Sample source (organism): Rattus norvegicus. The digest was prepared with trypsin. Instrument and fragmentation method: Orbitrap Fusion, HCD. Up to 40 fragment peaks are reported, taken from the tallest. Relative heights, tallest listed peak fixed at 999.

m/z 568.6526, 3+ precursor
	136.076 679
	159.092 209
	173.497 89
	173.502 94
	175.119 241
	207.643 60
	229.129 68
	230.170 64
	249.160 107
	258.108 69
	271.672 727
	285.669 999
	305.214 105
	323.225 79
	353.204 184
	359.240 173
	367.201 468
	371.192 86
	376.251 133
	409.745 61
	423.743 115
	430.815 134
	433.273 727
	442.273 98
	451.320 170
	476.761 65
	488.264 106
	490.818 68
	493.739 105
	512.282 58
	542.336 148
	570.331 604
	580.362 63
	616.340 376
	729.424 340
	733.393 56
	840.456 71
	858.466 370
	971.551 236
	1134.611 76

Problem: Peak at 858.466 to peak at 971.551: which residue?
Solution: The observed gap, 113.085, agrees with the residue mass of leucine or isoleucine (L/I), 113.084.

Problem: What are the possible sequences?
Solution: (tmtpro)-AGHYLELGAEIAR [99%]

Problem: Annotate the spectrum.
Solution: 136.076 Y immonium; 175.119 y1; 229.129 y2-NH3; 258.108 int GAE; 285.669 b3 2+; 305.214 tag ion; 359.240 y3; 367.201 b4 2+; 371.192 int ELGA; 376.251 b1; 423.743 b5 2+; 433.273 b2; 488.264 b6 2+; 542.336 a3; 570.331 b3; 616.340 y6; 729.424 y7; 733.393 b4; 840.456 y8-H2O; 858.466 y8; 971.551 y9; 1134.611 y10

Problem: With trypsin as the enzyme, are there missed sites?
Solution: No site was missed.

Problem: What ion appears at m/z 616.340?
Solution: The peak at m/z 616.340 is the ion y6, which here means the last 6 residues (GAEIAR), charge 1+.

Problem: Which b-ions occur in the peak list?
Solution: b1, b2, b3, b4, b5 and b6.

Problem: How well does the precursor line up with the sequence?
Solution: The calculated m/z equals 568.6515; accordingly, the error equals +1.9 ppm.